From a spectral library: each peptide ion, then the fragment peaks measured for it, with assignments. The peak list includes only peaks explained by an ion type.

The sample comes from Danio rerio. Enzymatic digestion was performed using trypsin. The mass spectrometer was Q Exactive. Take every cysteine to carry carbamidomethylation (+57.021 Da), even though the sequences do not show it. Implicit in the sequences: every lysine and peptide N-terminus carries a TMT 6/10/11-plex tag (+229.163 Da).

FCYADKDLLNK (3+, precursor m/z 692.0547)
120.0814	6	Imm-F
136.0759	6	Imm-Y
230.1704	100	tag ion
376.2768	16	y1
377.2399	14	b1
490.3193	19	y2
594.8888	14	y6++
603.4002	11	y3
672.3386	6	a3
679.8445	7	b7++
680.3495	8	b7++ isotope
886.3953	17	b5
Reliability: 99%

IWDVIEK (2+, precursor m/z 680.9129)
159.0916	4	Imm-W
230.1705	100	tag ion
315.2600	21	a1
343.2545	32	b1
376.2755	25	y1
505.3198	16	y2
529.3336	10	b2
618.4031	19	y3
644.3611	60	b3
717.4719	15	y4
743.4278	27	b4
832.4966	11	y5
856.5139	12	b5
985.5605	5	b6
1018.5756	13	y6
Reliability: 99%

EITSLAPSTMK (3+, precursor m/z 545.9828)
157.0976	29	int(PS-CO)
167.0817	7	int(PS-H2O)
185.0923	6	int(PS)
230.1704	100	tag ion
331.2178	18	a1
359.2125	49	b1
376.2760	72	y1
472.2974	25	b2
507.3171	41	y2
555.3344	8	b3-H2O
573.3454	48	b3
608.3662	36	y3
632.3828	20	a4
642.3660	60	b4-H2O
660.3768	94	b4
695.3962	54	y4
745.4644	24	a5
755.4474	9	b5-H2O
773.4586	35	b5
792.4504	29	y5
844.5014	17	b6
Reliability: 99%

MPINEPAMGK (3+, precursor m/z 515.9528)
102.0555	13	Imm-E
230.1704	100	tag ion
361.2101	72	b1
376.2748	13	y1
433.2977	61	y2
458.2637	11	b2
564.3392	35	y3
571.3491	16	b3
635.3777	15	y4
657.3937	10	a4
685.3920	30	b4
814.4360	16	b5
Reliability: 99%